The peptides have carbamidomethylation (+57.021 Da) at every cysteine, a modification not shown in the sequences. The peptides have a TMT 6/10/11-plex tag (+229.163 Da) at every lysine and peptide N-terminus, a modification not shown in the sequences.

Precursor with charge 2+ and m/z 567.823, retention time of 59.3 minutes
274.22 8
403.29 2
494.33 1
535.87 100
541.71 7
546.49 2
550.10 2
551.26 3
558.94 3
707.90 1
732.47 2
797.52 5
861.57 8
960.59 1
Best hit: M(+15.99)LLEEVR
Chance of being right: 90%
Formula: C46[13C]4H88N11[15N]O15S | Calculated monoisotopic mass: 1133.6317 Da | Matched intensity: 17% | Bond coverage: 3 of 6 | Taxon: Homo sapiens | Measured neutral mass: 1133.631 Da | Residues the ladder does not order: M1-E4
Peak labels:
- y2, 274.22
- y3, 403.29
- p-H2O++, 558.94
- b4, 732.47
- b5, 861.57
- b6, 960.59

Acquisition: The biological source of the sample is Homo sapiens. Conditions of this sample: run type: fraction series; strain: Jurkat; material: cells; health: T-cell acute lymphoblastic leukemia cell line; time: 4 hours; tmt channels: vehicle (DMSO) x3, ALV1 1 µM, ALV2 1 µM; fraction: 8. Digestion: trypsin. These are CID spectra acquired on Orbitrap Fusion Lumos. Fragments were measured at unit resolution, so match them within 0.5 m/z.